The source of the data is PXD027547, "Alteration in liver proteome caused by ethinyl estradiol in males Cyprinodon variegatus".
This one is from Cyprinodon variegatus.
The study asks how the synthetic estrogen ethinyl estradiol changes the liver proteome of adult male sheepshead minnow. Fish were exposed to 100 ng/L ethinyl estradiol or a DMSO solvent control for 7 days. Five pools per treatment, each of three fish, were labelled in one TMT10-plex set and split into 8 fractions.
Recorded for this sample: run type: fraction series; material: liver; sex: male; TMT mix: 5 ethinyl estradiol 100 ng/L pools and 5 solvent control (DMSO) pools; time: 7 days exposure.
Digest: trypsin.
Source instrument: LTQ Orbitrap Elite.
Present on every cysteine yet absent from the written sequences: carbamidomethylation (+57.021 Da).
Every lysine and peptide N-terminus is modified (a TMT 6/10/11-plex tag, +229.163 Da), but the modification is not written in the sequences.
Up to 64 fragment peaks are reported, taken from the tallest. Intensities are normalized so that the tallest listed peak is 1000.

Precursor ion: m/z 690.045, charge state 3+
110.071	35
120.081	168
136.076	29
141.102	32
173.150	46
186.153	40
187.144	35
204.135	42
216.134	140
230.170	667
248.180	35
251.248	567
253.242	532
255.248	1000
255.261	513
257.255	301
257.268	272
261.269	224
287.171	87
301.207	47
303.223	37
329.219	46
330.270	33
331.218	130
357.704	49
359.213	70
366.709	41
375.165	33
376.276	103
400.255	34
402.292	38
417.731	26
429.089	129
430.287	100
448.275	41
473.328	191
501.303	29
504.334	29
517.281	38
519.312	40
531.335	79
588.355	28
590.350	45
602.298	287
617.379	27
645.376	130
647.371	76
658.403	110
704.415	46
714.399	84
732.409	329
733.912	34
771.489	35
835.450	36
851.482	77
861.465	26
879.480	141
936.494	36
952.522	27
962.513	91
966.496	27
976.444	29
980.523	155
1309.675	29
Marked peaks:
376.276 y1
473.328 y2
733.912 y8^2
359.213 b1
602.298 b4
331.218 a1
136.076 imm. Y
230.170 intact tag
Ranked matches:
1. EGADPYNMMKPK (fairly high)
Formula: C83[13C]12H153N18[15N]3O25S2
Theoretical neutral mass: 2067.1102 Da
Cleavages seen: 4 of 11
From protein: Cytochrome c oxidase subunit 5B, mitochondrial (A0A3Q2CPT2)
Position in protein: 60-71
Precursor neutral mass: 2067.113 Da